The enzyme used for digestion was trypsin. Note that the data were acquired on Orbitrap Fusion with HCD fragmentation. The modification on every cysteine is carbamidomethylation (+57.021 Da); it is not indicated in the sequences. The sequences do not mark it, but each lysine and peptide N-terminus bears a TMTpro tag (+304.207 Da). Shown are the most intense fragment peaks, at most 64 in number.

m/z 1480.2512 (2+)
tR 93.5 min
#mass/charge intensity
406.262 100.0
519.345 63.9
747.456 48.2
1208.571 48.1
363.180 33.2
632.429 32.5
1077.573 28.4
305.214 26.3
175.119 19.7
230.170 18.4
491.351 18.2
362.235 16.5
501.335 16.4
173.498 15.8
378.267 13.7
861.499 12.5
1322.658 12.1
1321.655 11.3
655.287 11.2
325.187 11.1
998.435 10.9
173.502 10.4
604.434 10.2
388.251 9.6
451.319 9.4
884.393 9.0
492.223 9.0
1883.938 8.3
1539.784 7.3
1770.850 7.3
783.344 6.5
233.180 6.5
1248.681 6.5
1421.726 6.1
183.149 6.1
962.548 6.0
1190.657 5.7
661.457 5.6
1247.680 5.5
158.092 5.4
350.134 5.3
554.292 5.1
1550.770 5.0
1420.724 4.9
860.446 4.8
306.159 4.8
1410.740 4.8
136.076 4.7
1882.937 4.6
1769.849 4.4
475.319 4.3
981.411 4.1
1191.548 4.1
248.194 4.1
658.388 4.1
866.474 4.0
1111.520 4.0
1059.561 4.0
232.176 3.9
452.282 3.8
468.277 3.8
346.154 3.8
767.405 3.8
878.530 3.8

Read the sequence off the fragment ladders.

The precursor's neutral mass is 2958.488 Da, given m/z 1480.2512 and charge 2+.

y series (read from the C-terminus; start 19.018, water plus a proton):
y1 175.119: +156.101 = R
y2 306.159: +131.040 = M
y3 363.180: +57.021 = G
y4 492.223: +129.043 = E
y5 655.287: +163.064 = Y
y6 783.344: +128.057 = Q
y7 884.393: +101.049 = T
y8 998.435: +114.042 = N
y9 1111.520: +113.085 = L/I
y10 1208.571: +97.051 = P
y11 1321.655: +113.084 = L/I
y12 1420.724: +99.069 = V
y? 1769.849: +349.125 = a gap (could be W + Y, in either order)
y? 1882.937: +113.088 = L/I
Step from the last y ion to MH+: 1076.56 = an unread stretch

From a start of one proton (1.007), the b ions read from the N-terminal end:
b1 406.262: +405.255 = T with the terminal +304.21
b2 519.345: +113.083 = L/I
b3 632.429: +113.084 = L/I
b4 747.456: +115.027 = D
b5 861.499: +114.043 = N
b6 962.548: +101.049 = T
b7 1077.573: +115.025 = D
b8 1190.657: +113.084 = L/I
b9 1247.680: +57.023 = G
b10 1410.740: +163.060 = Y
b11 1539.784: +129.044 = E

We match the spectrum to TIIDNTDLGYEVLPINTQYEGMR, calculated mass 2958.497 Da. Caveat: nothing in these steps tells L from I.

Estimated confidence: high, 99%
Annotated peaks: 175.12 [y1 +R] | 306.16 [y2 +M] | 363.18 [y3 +G] | 492.22 [y4 +E] | 655.29 [y5 +Y] | 783.34 [y6 +Q] | 884.39 [y7 +T] | 998.44 [y8 +N] | 1111.52 [y9 +I] | 1208.57 [y10 +P] | 1321.66 [y11 +L] | 1420.72 [y12 +V] | 1769.85 [y15 +GYE] | 1882.94 [y16 +L] | 406.26 [b1 +T] | 519.35 [b2 +I] | 632.43 [b3 +I] | 747.46 [b4 +D] | 861.50 [b5 +N] | 962.55 [b6 +T] | 1077.57 [b7 +D] | 1190.66 [b8 +L] | 1247.68 [b9 +G] | 1410.74 [b10 +Y] | 1539.78 [b11 +E] | 158.09 [y1-17] | 346.15 [y3-17] | 981.41 [y8-17] | 1191.55 [y10-17] | 501.34 [b2-18] | 1059.56 [b7-18] | 378.27 [a1] | 491.35 [a2] | 604.43 [a3] | 325.19 [internal-PIN] | 350.13 [internal-GYE] | 554.29 [internal-PINTQ] | 136.08 [Imm-Y] | 305.21 [tag ion] | 1248.68 [b9 13C] | 1322.66 [y11 13C] | 1421.73 [y12 13C] | 1770.85 [y15 13C] | 1883.94 [y16 13C]